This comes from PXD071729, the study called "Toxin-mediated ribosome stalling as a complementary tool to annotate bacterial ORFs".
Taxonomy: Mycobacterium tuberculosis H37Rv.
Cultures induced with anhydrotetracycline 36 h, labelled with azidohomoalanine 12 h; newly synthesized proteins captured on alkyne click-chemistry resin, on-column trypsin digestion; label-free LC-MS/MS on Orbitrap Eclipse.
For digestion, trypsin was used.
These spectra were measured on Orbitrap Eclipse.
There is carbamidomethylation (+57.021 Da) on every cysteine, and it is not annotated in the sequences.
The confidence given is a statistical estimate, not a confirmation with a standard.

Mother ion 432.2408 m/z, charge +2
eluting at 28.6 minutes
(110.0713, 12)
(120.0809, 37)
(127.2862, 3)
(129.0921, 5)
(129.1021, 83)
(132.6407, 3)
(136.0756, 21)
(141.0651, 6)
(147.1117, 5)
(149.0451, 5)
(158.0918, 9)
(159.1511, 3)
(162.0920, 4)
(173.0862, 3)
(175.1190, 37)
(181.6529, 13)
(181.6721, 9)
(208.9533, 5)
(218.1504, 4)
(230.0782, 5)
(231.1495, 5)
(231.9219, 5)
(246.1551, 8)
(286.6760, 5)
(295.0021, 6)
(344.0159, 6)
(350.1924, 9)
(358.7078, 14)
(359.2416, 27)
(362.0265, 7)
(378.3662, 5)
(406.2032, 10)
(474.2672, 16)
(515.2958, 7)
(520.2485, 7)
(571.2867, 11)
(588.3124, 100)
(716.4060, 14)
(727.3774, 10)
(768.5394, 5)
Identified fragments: y1 +R = 175.1190, y2 +A = 246.1551, y3 +I = 359.2416, y4 +D = 474.2672, y5 +N = 588.3124, y6 +K = 716.4060, y6^2+ = 358.7078, y1-NH3 = 158.0918, y5-NH3 = 571.2867, y6-NH3^2+ = 350.1924, internal-ND = 230.0782, imm(F) = 120.0809
Proposed peptides:
- FKNDIAR, 0.99
Mods: none
Theoretical neutral mass: 862.4661 Da
Error: +1.1 ppm
Explained intensity: 52%
Cleavages seen: 6 of 6
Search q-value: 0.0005
From protein: Steroid C26-monooxygenase (cyp125, P9WPP1)
Location: 100-106
Organism: Mycobacterium tuberculosis
Order taken from the database: none